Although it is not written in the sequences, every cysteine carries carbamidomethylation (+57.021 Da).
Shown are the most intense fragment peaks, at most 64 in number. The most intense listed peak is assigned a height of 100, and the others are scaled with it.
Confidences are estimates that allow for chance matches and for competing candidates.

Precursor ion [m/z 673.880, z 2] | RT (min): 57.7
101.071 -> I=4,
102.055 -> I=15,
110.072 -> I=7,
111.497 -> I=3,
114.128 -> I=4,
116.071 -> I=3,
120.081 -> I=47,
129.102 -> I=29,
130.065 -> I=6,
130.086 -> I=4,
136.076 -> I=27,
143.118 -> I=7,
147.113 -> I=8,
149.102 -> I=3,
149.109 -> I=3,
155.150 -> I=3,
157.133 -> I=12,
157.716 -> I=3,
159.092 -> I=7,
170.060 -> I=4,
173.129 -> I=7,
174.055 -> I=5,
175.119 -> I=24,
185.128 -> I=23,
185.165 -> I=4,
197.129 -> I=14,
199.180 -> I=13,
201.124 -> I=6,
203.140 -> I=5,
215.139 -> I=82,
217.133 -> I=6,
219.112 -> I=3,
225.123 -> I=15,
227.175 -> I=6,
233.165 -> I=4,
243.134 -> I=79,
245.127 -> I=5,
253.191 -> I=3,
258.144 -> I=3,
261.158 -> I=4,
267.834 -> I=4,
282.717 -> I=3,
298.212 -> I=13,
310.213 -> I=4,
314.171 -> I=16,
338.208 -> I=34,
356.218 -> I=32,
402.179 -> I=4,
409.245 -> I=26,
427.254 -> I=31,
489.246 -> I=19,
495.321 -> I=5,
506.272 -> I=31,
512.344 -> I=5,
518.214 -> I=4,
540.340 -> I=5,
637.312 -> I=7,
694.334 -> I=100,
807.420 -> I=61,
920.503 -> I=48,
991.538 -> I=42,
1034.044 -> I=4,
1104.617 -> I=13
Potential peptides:
1) ELLALLGMPFSR	0.99
Modifications: none
Molecular formula: C62H103N15O16S
Calculated mass: 1345.7428 Da
Intensity explained: 77%
Bond coverage: 8 of 11
Observed mass: 1345.745 Da
Ion assignments: 102.055 (a1), 120.081 (Imm-F), 157.133 (int. LA-CO), 175.119 (y1), 185.128 (int. LA), 199.180 (int. LL-CO), 215.139 (a2), 225.123 (b2-H2O), 227.175 (int. LL), 243.134 (b2), 245.127 (y2-NH3), 298.212 (int. LLA), 338.208 (b3-H2O), 356.218 (b3), 409.245 (b4-H2O), 427.254 (b4), 489.246 (y4-NH3), 506.272 (y4), 512.344 (a5), 540.340 (b5), 637.312 (y5), 694.334 (y6), 807.420 (y7), 920.503 (y8), 991.538 (y9), 1104.617 (y10)

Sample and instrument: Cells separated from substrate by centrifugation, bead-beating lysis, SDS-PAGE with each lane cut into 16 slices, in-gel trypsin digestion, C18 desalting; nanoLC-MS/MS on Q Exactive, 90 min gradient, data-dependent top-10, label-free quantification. Sample details: organism: SEM1b microbial consortium (Ruminiclostridium thermocellum, Coprothermobacter proteolyticus, Methanothermobacter thermautotrophicus and others); material: cells from culture; medium: spruce cellulose medium; time: 13 h. The sample was digested using trypsin. These are HCD spectra acquired on Q Exactive.